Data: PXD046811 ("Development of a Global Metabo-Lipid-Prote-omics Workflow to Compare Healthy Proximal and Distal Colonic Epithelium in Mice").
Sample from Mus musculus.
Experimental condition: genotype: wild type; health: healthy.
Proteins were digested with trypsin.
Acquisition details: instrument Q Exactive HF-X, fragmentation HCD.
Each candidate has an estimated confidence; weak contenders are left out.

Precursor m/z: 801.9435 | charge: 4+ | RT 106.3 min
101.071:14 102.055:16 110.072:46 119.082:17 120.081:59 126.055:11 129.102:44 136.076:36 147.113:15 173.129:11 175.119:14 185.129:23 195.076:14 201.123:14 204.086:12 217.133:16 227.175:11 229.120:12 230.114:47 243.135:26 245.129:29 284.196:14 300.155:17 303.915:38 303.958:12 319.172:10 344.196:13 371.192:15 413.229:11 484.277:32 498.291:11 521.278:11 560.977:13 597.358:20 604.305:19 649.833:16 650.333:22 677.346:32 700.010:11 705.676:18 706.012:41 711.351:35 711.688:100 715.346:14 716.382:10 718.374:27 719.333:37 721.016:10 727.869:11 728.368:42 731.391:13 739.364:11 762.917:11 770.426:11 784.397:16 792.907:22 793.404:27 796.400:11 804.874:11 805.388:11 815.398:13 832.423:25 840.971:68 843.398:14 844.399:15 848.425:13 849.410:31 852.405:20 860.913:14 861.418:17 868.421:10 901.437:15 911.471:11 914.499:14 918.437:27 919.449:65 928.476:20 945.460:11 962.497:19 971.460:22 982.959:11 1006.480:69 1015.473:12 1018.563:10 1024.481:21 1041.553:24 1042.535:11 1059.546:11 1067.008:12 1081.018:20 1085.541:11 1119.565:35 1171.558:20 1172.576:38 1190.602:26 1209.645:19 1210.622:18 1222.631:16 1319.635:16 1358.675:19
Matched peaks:
147.113	y1 +K
716.382	y6
1209.645	y11
840.971	y15(2+)
560.977	y15(3+)
1018.563	y18(2+) +ELI
677.346	b5
928.476	b8 +PPG
1041.553	b9 +L
521.278	b9(2+)
649.833	b11(2+) +QE
762.917	b13(2+) +LI
129.102	y1-H2O
101.071	immonium Q
102.055	immonium E
120.081	immonium F
650.333	b11(2+) M+1
Top candidate: LREFMPPGLQELIPFVKPAPIDQEPSKK
Chance of being right: 90%
Molecular formula: C149H238N36O40S
Theoretical neutral mass: 3203.7417 Da
Explained intensity: 19%
Backbone bonds with an ion: 9 of 27
Species: Mus musculus
Residues the ladder does not order: L1-M5, P6-G8, P14-K17, P18-D22, Q23-K27